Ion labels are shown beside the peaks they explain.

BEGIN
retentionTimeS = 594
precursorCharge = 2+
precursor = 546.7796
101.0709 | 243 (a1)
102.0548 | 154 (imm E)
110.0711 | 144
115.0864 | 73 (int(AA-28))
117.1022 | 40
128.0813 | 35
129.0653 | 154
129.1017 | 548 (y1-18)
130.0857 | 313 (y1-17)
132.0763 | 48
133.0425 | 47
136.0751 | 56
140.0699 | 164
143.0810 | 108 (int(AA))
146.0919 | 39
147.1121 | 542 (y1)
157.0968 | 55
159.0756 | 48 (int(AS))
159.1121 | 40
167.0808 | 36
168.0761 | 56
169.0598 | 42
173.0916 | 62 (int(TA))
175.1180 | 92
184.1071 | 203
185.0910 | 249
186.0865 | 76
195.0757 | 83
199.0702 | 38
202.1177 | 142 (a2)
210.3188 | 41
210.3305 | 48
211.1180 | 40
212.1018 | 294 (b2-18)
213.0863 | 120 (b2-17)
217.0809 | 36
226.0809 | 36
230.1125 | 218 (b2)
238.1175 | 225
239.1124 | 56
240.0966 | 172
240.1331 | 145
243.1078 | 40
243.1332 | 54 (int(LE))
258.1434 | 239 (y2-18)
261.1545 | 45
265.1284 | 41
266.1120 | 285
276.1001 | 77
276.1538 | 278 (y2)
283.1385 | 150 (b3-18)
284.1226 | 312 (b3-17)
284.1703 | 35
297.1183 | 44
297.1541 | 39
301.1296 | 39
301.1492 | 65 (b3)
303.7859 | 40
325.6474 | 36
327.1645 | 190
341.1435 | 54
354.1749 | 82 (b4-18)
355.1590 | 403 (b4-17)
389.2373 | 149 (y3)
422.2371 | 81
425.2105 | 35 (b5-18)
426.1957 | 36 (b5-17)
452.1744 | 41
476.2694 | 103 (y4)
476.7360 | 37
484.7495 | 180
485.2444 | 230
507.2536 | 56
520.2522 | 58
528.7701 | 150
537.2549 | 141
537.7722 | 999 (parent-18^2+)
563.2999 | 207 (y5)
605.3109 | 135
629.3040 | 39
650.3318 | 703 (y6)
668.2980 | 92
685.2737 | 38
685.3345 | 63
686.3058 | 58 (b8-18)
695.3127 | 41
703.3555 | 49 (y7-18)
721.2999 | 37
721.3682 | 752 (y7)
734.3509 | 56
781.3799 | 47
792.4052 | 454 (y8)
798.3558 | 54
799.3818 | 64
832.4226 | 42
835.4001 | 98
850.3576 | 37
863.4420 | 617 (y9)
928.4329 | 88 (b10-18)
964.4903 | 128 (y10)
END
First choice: QTAAASSSLEK
Match confidence: very strong, 99%
Modifications: none; Formula: C44H77N13O19; Calculated mass: 1091.5459 Da; Error: -1.1 ppm; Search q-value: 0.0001; Protein: Actin, cytoplasmic-like (LOC116301916, A0A6P8IJM9); Position in protein: 229-239; Observed mass: 1091.545 Da; Order taken from the database: none

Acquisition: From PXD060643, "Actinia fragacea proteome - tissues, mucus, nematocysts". Sampled organism(s): Actinia fragacea. Sample conditions: extract: SDT buffer protein extract, trypsin digest. Enzyme used for proteolysis: trypsin. Instrument and fragmentation method: Q Exactive HF, HCD.